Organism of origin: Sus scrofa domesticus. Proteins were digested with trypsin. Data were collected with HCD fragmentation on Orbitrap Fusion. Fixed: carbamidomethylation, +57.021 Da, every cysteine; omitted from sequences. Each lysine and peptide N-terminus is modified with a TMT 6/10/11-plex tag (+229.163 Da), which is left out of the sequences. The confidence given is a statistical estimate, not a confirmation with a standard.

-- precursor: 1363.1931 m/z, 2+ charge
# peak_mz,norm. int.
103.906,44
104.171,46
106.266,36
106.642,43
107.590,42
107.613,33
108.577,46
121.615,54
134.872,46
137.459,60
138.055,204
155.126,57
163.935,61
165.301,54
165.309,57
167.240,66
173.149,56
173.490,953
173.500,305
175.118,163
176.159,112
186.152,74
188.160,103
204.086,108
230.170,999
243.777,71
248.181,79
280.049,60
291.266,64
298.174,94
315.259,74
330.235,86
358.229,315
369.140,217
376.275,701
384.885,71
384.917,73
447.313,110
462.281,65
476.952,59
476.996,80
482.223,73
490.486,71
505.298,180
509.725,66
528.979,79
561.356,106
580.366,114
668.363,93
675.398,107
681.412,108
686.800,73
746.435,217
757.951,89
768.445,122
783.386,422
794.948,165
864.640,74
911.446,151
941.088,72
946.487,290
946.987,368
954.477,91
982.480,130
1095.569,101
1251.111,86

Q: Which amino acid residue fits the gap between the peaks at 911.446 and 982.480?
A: Subtraction gives 71.034, which matches the residue mass of alanine (A) (71.037).

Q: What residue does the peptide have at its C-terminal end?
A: K, lysine.

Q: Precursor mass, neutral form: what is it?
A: A neutral mass of 2724.372 Da follows from (m/z − 1.00728) × 2.

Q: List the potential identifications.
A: {"QFYDQALQQAIVDDDANNAK": "99%"}

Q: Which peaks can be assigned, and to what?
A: 230.170: tag ion | 376.275: y1 | 783.386: b4 | 358.229: b1 | 746.435: y5 | 505.298: b2 | 911.446: b5 | 982.480: b6 | 447.313: y2 | 675.398: y4 | 561.356: y3 | 1095.569: b7 | 668.363: b3 | 330.235: a1

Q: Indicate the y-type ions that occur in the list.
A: y1, y2, y3, y4 and y5.

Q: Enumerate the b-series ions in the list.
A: b1, b2, b3, b4, b5, b6 and b7.